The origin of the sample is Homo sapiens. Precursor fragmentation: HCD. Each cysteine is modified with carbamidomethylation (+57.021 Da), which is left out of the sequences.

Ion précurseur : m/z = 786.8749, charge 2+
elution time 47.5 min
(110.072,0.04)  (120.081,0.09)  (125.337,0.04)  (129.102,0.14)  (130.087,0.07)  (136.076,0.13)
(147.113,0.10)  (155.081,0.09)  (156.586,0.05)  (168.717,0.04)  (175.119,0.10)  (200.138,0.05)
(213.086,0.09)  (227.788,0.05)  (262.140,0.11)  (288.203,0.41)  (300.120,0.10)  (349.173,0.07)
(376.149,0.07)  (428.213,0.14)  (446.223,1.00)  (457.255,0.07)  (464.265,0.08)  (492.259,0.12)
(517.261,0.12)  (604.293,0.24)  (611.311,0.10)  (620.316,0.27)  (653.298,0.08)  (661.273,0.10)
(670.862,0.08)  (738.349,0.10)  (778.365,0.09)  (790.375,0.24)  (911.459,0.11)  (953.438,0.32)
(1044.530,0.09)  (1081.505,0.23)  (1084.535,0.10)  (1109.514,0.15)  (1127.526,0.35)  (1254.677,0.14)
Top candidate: PGLSHQYWSAPSDK (confidence 99%)
Modifications: none
Chemical formula: C71H101N19O22
Monoisotopic mass: 1571.7369 Da
Error: -1.0 ppm
Intensity explained: 71%
Cleavages seen: 12 of 13
Protein: DNA repair nuclease/redox regulator APEX1 (APEX1, P27695)
Peak annotations:
110.072	H immonium
129.102	y1-18
130.087	y1-17
136.076	Y immonium
147.113	y1
155.081	b2
262.140	y2
300.120	internal PSD
349.173	y3
428.213	y4-18
446.223	y4
464.265	a5
492.259	b5
517.261	y5
604.293	y6
620.316	b6
653.298	y11^2
738.349	y13^2
778.365	precursor-17^2
790.375	y7
953.438	y8
1081.505	y9
1109.514	b10-18
1127.526	b10